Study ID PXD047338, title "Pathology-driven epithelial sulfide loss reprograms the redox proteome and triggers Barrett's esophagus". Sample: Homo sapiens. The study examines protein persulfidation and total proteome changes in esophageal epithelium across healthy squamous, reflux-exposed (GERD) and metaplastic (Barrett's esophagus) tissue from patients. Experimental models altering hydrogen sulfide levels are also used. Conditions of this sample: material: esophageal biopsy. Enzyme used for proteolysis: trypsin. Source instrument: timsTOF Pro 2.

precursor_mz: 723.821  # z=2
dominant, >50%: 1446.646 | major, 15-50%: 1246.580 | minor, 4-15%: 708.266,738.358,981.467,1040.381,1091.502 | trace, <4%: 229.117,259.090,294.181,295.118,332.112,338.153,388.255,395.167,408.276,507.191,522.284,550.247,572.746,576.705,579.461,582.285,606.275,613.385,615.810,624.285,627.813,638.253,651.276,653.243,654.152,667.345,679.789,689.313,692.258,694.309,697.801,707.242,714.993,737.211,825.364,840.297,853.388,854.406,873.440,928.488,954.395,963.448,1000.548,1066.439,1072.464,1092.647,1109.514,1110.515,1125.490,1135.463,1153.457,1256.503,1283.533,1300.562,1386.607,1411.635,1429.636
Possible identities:
#1 AEHQQDSEDLFK - 99%
Monoisotopic mass: 1445.6423 Da
Intensity explained: 69%
Cleavages seen: 9 of 11
Measured neutral mass: 1445.627 Da
Stretches of unproven order: A1-E2, S7-E8
Identified fragments: 1446.646: precursor, 1246.580: y10, 1040.381: b9, 1091.502: y9-H2O, 981.467: y8, 738.358: y6, 1153.457: b10, 1110.515: y9 13C, 1135.463: b10-H2O, 679.789: y11-NH3^2, 1283.533: b11-NH3, 1300.562: b11, 1109.514: y9, 853.388: y7, 692.258: b6-NH3, 294.181: y2, 395.167: internal-EHQ, 963.448: y8-H2O, 522.284: y4